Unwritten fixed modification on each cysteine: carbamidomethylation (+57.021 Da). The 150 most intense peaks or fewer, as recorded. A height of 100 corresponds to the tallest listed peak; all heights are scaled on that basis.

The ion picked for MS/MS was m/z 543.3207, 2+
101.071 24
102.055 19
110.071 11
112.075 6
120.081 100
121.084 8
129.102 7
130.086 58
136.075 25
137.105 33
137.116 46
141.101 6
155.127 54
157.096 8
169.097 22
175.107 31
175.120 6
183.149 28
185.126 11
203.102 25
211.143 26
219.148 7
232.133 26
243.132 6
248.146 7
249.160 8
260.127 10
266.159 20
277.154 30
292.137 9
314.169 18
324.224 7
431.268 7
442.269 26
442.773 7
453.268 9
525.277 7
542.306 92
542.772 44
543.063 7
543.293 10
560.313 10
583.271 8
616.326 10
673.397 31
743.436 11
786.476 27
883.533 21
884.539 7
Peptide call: TTPLLEYIK[Label:13C(6)15N(2)]
Chance of being right: 99%
PTMs: a heavy SILAC label on K9
Formula: C45[13C]6H84N8[15N]2O15
Monoisotopic mass: 1084.6260 Da
Precursor error: +0.8 ppm
Share of listed intensity explained: 44%
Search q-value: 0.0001
Source protein: Regulator of nonsense transcripts 3A (UPF3A, Q9H1J1)
Species: Homo sapiens
Residues the ladder does not order: Y7-I8
Fragment annotation:
102.055,immonium E
136.075,immonium Y
137.116,y1-H2O
155.127,y1
175.107,a2
203.102,b2
324.224,int(PLL)
431.268,y3
442.269,y7^2
442.773,y7^2 iso1
453.268,int(PLLE)
542.306,y4-H2O
560.313,y4
616.326,int(PLLEY)
673.397,y5
786.476,y6
883.533,y7
884.539,y7 iso1

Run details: The biological source of the sample is Homo sapiens. Conditions of this sample: strain: HEK293T; material: nuclear extract pull-down; extract: mononucleosome pull-down, in-gel digest; bait: H2AK119ub1 mononucleosome and unmodified H2A mononucleosome mixed. Peptides were produced with trypsin as the protease. Recorded with HCD fragmentation (instrument: Q Exactive).